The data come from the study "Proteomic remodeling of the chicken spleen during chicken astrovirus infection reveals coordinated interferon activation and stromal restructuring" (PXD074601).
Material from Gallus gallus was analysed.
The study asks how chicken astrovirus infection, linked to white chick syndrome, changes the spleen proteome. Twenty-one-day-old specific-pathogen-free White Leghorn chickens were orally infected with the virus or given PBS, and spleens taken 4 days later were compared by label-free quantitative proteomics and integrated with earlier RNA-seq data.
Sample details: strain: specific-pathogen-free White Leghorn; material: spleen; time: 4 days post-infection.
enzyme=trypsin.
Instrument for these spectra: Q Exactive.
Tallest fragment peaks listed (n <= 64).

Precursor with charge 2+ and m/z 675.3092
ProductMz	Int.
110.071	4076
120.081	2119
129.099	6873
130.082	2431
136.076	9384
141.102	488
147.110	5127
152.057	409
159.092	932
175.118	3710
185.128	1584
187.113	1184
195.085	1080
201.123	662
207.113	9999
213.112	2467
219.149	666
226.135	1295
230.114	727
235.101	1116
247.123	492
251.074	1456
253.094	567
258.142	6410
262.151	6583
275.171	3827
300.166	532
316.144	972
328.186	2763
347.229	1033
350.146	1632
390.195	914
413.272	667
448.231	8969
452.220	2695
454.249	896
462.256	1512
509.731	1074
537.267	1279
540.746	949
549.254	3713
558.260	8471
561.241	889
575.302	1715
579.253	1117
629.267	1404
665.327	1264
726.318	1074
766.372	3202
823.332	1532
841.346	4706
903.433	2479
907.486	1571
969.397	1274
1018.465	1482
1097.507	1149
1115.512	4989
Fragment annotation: a2 207.11, immonium Y 136.08, y9²⁺ 558.26, y2-NH3 258.14, y9 1115.51, immonium H 110.07, y2 275.17, y9-H2O²⁺ 549.25, y6 766.37, y7²⁺ 452.22, y7 903.43, immonium F 120.08, int PDH 350.15, y8 1018.47, y4 537.27, y5 665.33, y9-H2O 1097.51, int PDHTQ 579.25, int PDHTQF 726.32, y8²⁺ 509.73, y3 390.20, int TQ 230.11, int DH 253.09
Best hit: AYPDHTQFDQK [0.99]
Formula: C60H84N16O20
Taxon: Gallus gallus
Precursor neutral mass: 1348.604 Da